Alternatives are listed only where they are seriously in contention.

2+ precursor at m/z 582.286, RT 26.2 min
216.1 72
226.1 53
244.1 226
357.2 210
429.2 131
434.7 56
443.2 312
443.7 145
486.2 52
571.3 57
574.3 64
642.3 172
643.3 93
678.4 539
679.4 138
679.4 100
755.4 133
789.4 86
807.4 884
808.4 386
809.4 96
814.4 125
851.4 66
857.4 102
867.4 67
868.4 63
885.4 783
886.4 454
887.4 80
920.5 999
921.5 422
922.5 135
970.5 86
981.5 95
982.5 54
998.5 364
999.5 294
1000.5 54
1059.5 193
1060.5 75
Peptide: NELEGRDAIF (prob. 99%)
Mods: none; Matched intensity: 80%; Protein: Pterin-4-alpha-carbinolamine dehydratase (PCBD1, P61457); Position in protein: 26-35; Species: Homo sapiens; Order not shown by the fragments: N1-E2, G5-D7
Peak identities: y6 = 678.4; y7 = 807.4; y8 = 920.5; b2 = 244.1; b3 = 357.2; b4 = 486.2; b7 = 814.4; b8 = 885.4; b8^2+ = 443.2; b9 = 998.5; y7-H2O = 789.4; b2-H2O = 226.1; b8-H2O = 867.4; b9-NH3 = 981.5; a2 = 216.1; a8 = 857.4; a9 = 970.5; y6 M+1 = 679.4; y7 M+1 = 808.4; b8 M+1 = 886.4; y8 M+1 = 921.5; b9-NH3 M+1 = 982.5; b9 M+1 = 999.5

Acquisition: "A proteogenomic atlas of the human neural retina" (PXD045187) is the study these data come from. Taxon: Homo sapiens. Proteogenomic atlas of the healthy human neural retina, combining long-read RNA sequencing, whole-genome sequencing and shotgun proteomics to find novel transcript and protein isoforms. Neural retina from three donors without visual impairment was digested with several proteases to maximise coverage and searched against a custom database of predicted novel open reading frames. Recorded for this sample: material: neural retina; clinical group: healthy (no visual impairment). Protein cleavage by chymotrypsin. The experiment used timsTOF Pro 2 as its mass spectrometer. MS2 resolution: low (0.5 m/z tolerance).